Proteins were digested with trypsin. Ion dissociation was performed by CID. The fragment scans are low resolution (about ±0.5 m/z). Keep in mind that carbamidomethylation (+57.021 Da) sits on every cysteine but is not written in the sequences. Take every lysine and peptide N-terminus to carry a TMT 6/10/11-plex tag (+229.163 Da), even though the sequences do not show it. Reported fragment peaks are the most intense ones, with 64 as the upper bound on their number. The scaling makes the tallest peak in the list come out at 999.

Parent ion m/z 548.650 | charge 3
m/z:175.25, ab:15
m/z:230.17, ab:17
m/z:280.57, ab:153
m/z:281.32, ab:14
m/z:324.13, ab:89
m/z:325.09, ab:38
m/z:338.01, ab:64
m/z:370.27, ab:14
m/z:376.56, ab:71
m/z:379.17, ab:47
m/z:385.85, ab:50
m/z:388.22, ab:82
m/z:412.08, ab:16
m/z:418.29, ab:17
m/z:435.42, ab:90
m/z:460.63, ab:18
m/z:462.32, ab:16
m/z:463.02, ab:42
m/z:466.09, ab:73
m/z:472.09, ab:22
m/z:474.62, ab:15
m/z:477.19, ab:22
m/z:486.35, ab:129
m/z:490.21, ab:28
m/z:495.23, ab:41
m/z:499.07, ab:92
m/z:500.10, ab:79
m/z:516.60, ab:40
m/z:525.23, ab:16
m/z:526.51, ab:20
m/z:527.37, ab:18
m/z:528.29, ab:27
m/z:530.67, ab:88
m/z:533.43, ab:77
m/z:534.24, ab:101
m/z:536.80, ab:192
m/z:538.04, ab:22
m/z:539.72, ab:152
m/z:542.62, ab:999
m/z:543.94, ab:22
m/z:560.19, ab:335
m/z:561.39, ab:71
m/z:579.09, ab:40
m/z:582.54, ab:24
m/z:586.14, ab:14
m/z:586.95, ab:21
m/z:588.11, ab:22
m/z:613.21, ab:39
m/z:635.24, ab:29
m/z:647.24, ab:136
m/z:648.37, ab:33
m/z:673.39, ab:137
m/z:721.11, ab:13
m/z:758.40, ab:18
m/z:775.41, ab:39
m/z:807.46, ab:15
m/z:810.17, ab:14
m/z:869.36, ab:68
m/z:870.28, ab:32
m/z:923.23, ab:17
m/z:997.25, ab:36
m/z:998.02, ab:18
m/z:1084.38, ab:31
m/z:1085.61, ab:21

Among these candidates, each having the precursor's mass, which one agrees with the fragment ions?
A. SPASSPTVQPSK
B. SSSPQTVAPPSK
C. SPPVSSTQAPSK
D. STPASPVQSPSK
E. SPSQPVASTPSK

Selected: D, STPASPVQSPSK. For the b and y ions, the match counts are 6 for A, 6 for B, 6 for C, 15 for D and 5 for E.

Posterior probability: 99%
Fragment ions: y2 = 463.02; y3 = 560.19; y3++ = 280.57; y4 = 647.24; y4++ = 324.13; y5 = 775.41; y5++ = 388.22; y7++ = 486.35; b5 = 673.39; b6++ = 385.85; b7 = 869.36; b7++ = 435.42; b8 = 997.25; b8++ = 499.07; b9 = 1084.38; b6-H2O++ = 376.56; b8-H2O++ = 490.21; b9-H2O++ or b9-NH3++ = 534.24; y4 M+1 = 648.37; b7 M+1 = 870.28